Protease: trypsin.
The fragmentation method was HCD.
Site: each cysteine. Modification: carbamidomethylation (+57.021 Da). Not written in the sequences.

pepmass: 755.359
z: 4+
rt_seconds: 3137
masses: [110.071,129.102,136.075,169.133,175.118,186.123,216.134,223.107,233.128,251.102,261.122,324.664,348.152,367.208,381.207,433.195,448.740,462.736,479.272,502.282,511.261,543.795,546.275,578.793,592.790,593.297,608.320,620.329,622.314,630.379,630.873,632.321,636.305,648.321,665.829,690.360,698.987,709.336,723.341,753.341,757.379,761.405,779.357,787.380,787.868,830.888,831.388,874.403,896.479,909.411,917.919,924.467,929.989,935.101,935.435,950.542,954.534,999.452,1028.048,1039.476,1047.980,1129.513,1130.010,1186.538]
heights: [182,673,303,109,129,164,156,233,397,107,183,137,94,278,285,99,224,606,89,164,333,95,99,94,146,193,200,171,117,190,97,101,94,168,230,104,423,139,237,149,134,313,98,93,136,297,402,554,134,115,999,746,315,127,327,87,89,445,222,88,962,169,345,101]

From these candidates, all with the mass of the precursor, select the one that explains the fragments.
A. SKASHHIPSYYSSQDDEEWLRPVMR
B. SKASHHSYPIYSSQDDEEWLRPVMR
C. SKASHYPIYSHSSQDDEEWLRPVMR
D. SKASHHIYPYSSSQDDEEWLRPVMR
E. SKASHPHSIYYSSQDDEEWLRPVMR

SKASHHIYPYSSSQDDEEWLRPVMR (D). The counts of b and y ions that match are 20 for A, 16 for B, 14 for C, 27 for D and 14 for E.

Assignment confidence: 99%
Ions assigned: y1+ 175.118 | y4+ 502.282 | y7++ 479.272 | y8++ 543.795 | y9++ 608.320 | y10++ 665.829 | y13++ 830.888 | y14++ 874.403 | y15++ 917.919 | y16++ 999.452 | y17++ 1047.980 | y17+++ 698.987 | y18++ 1129.513 | y18+++ 753.341 | y23+++ 935.101 | b2+ 216.134 | b5+ 511.261 | b6+ 648.321 | b6++ 324.664 | b7+ 761.405 | b7++ 381.207 | b8+ 924.467 | b8++ 462.736 | b10++ 592.790 | b11++ 636.305 | b13++ 723.341 | b14++ 787.380 | y15-NH3++ 909.411 | y17-NH3++ 1039.476 | int(YS-CO) 223.107 | int(YP-CO) 233.128 | int(YS) 251.102 | int(YP) 261.122 | int(PYS) 348.152 | int(ASHH) 433.195 | immonium H 110.071 | immonium Y 136.075 | y13++ 13C 831.388 | y23+++ 13C 935.435 | y18++ 13C 1130.010